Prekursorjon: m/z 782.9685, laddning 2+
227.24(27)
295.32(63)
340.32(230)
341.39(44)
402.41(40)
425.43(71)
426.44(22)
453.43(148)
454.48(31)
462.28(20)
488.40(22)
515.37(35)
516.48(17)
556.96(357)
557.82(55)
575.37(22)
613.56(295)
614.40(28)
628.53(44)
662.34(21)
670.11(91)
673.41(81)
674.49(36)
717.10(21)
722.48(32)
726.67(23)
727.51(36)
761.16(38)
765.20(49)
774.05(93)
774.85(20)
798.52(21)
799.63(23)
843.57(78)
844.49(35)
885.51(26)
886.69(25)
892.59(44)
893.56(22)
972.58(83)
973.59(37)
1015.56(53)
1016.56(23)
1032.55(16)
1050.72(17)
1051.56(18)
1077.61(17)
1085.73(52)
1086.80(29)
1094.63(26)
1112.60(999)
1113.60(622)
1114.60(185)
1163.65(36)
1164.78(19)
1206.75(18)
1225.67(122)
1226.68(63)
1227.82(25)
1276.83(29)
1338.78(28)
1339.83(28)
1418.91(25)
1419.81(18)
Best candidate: ILILPGDGIGQEIVK, 99%
Mods: none
Mass error: -0.7 ppm
Bond coverage: 9 of 14
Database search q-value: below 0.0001
Matched peaks: 488.40 (y(4)) | 673.41 (y(6) +GQ) | 843.57 (y(8) +GI) | 1015.56 (y(10) +GD) | 1112.60 (y(11) +P) | 556.96 (y(11)++) | 1225.67 (y(12) +L) | 613.56 (y(12)++) | 1338.78 (y(13) +I) | 670.11 (y(13)++) | 227.24 (b(2) +IL) | 340.32 (b(3) +I) | 453.43 (b(4) +L) | 722.48 (b(7) +PGD) | 892.59 (b(9) +GI) | 1077.61 (b(11) +GQ) | 1206.75 (b(12) +E) | 1418.91 (b(14) +IV) | 1094.63 (y(11)-H2O) | 425.43 (a(4)) | 774.05 (p-H2O++) | 454.48 (b(4) isotope) | 674.49 (y(6) isotope) | 844.49 (y(8) isotope) | 893.56 (b(9) isotope) | 1016.56 (y(10) isotope) | 1113.60 (y(11) isotope) | 1226.68 (y(12) isotope) | 1339.83 (y(13) isotope) | 1419.81 (b(14) isotope)

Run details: The study covers Bathymodiolus thermophilus and Bathymodiolus azoricus. The sample: material: gill tissue. Digestion of the proteins employed trypsin. The fragment scans are low resolution (about ±0.5 m/z).